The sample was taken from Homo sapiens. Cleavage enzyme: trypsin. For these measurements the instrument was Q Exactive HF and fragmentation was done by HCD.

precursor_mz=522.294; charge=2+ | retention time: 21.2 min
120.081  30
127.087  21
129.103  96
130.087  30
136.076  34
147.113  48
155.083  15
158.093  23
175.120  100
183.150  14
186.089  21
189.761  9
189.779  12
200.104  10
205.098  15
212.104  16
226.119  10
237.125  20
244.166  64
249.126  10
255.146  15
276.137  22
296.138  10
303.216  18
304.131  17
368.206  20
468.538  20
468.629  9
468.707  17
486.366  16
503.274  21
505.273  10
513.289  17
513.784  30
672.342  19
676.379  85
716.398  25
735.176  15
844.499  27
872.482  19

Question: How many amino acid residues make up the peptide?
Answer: 9 amino acid residues.

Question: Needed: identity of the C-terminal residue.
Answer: Arginine (R)

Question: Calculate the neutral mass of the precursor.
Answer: It comes to 1042.573 Da, via (m/z − 1.00728) × 2.

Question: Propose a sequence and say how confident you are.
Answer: {"GPGRPLYQR": "high"}

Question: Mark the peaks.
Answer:
a(2)+	127.087
Imm-Y	136.076
b(2)+	155.083
y(1)-NH3+	158.093
y(1)+	175.120
b(3)+	212.104
b(4)+	368.206
prec-H2O++	513.289
prec-NH3++	513.784
y(5)+	676.379
y(7)-NH3+	872.482

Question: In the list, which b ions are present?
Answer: b2, b3 and b4.

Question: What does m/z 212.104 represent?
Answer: m/z 212.104 = b(3)+; the first 3 residues (GPG), charge 1+.

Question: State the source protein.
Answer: Probable helicase with zinc finger domain (HELZ, P42694), residues 1752 to 1760.

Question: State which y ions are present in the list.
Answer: y1 and y5.